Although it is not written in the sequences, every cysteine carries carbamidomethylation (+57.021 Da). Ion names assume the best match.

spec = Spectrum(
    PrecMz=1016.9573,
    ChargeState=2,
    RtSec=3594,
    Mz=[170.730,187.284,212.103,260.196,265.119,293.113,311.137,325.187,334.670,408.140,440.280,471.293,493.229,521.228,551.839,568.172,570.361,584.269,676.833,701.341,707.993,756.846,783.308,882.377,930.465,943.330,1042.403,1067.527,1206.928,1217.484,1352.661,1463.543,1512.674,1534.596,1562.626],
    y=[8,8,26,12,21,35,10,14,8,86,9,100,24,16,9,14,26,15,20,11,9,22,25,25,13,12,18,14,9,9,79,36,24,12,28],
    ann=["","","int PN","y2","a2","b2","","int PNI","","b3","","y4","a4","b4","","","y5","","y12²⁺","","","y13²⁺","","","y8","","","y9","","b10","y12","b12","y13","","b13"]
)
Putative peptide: YEDICPSTHNMDVPNIK
Confidence in the match: secure, 99%
Modifications: only the fixed ones
Chemical formula: C86H133N23O30S2
Precursor mass error: -1.5 ppm
Explained intensity: 75%
Bonds covered: 10 of 16
Measured neutral mass: 2031.900 Da
Order not shown by the fragments: Y1-E2, P6-T8, M11-D12, P14-N15, I16-K17

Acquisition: Species of origin: Homo sapiens. Experimental condition: material: retinal pigment epithelium, organelle-enriched fraction; clinical group: no AMD (Minnesota Grading System stage 1). Digestion: trypsin. Acquisition was done on Orbitrap Fusion Lumos.